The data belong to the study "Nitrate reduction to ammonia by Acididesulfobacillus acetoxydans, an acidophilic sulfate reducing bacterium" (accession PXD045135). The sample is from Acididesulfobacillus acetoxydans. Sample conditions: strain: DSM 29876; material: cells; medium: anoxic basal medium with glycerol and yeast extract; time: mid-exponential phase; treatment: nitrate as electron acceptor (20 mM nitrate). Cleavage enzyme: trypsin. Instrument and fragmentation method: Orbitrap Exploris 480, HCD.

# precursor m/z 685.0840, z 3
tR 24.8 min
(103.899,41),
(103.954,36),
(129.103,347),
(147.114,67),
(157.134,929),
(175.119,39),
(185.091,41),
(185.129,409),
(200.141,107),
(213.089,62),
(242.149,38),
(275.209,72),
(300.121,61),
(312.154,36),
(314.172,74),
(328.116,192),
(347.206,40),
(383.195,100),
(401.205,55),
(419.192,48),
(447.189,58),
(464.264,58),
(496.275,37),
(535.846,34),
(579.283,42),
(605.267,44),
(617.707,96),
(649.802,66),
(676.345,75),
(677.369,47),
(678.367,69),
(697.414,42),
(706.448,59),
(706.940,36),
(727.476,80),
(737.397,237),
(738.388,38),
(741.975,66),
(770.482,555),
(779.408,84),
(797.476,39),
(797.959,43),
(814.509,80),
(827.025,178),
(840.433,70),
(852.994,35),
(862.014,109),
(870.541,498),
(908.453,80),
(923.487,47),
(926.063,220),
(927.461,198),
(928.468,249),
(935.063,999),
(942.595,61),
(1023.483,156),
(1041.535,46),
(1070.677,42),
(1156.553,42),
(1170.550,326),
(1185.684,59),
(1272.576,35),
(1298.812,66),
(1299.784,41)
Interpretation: AIESIGAILDKKSPELLKK
Match confidence: very strong
Could also be: none found
PTMs: none
Precursor mass error: +5.2 ppm
Bond coverage: 11 of 18
From protein: RsbT co-antagonist protein RsbRD, N-terminal domain (DEACI_0671, A0A8S0WED7)
Species: Acididesulfobacillus acetoxydans
Residues the ladder does not order: A1-I2, L9-K12, P14-L17
Ion assignments:
(103.899,41) [?],
(103.954,36) [?],
(129.103,347) [y1-18],
(147.114,67) [y1],
(157.134,929) [a2],
(175.119,39) [?],
(185.091,41) [int. SP],
(185.129,409) [b2],
(200.141,107) [?],
(213.089,62) [?],
(242.149,38) [int. IGA],
(275.209,72) [y2],
(300.121,61) [?],
(312.154,36) [?],
(314.172,74) [b3],
(328.116,192) [?],
(347.206,40) [?],
(383.195,100) [b4-18],
(401.205,55) [b4],
(419.192,48) [?],
(447.189,58) [?],
(464.264,58) [?],
(496.275,37) [b5-18],
(535.846,34) [?],
(579.283,42) [?],
(605.267,44) [?],
(617.707,96) [?],
(649.802,66) [?],
(676.345,75) [?],
(677.369,47) [?],
(678.367,69) [?],
(697.414,42) [?],
(706.448,59) [y12^2+],
(706.940,36) [?],
(727.476,80) [y6],
(737.397,237) [?],
(738.388,38) [?],
(741.975,66) [y13^2+],
(770.482,555) [y14^2+],
(779.408,84) [?],
(797.476,39) [y7-17],
(797.959,43) [?],
(814.509,80) [y7],
(827.025,178) [y15^2+],
(840.433,70) [?],
(852.994,35) [?],
(862.014,109) [?],
(870.541,498) [y16^2+],
(908.453,80) [?],
(923.487,47) [?],
(926.063,220) [y17-18^2+],
(927.461,198) [?],
(928.468,249) [?],
(935.063,999) [y17^2+],
(942.595,61) [?],
(1023.483,156) [?],
(1041.535,46) [?],
(1070.677,42) [?],
(1156.553,42) [?],
(1170.550,326) [?],
(1185.684,59) [?],
(1272.576,35) [?],
(1298.812,66) [y11],
(1299.784,41) [?]
Apparently also in the isolation window: AKFDETVDAAFR, charge 2, m/z 685.34; its peaks: y1 175.119, b2 200.141, y4 464.264, y7 779.408, y8 908.453, y9 1023.483, y10 1170.550